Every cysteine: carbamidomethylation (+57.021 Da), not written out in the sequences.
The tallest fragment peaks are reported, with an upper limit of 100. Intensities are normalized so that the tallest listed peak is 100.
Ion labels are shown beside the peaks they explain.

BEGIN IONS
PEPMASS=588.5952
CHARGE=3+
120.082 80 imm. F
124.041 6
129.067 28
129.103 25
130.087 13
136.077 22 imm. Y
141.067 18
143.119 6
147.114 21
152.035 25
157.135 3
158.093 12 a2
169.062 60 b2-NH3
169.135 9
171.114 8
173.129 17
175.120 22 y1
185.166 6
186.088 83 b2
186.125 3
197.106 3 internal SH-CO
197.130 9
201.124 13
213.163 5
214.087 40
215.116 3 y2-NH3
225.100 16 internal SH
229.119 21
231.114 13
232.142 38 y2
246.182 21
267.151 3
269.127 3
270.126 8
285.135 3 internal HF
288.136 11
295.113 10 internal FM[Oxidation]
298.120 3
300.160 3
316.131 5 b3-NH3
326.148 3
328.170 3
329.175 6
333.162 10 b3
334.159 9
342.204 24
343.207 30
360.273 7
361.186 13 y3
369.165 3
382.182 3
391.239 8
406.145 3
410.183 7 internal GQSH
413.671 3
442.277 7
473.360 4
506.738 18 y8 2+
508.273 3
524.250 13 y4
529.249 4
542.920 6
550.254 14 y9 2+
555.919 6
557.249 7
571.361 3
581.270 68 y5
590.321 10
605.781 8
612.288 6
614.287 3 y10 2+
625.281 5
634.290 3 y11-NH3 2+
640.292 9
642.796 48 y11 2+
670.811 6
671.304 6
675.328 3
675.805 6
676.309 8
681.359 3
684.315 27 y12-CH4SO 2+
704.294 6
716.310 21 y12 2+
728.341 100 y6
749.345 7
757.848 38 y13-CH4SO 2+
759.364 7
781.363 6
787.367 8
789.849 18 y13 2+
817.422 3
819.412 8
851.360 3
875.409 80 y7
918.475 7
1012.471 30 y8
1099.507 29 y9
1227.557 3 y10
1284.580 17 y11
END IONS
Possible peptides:
* GQFM[Oxidation]GQSHFFGYEGR: 99%
Mods: oxidation on M4 | Monoisotopic mass: 1762.7522 Da | Precursor error: +6.6 ppm | Explained intensity: 60% | Backbone bonds with an ion: 13 of 14 | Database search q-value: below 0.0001 | Neutral mass: 1762.764 Da | Order taken from the database: G1-Q2

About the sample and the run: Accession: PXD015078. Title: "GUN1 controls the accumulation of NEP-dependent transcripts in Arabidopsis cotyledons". This sample is of Arabidopsis thaliana origin. Conditions of this sample: strain: Col-0; genotype: wild type; material: seedlings (cotyledons); treatment: lincomycin; time: 6 days after sowing; extract: soluble protein fraction. The protein sample was treated with trypsin for digestion. Source instrument: Q Exactive.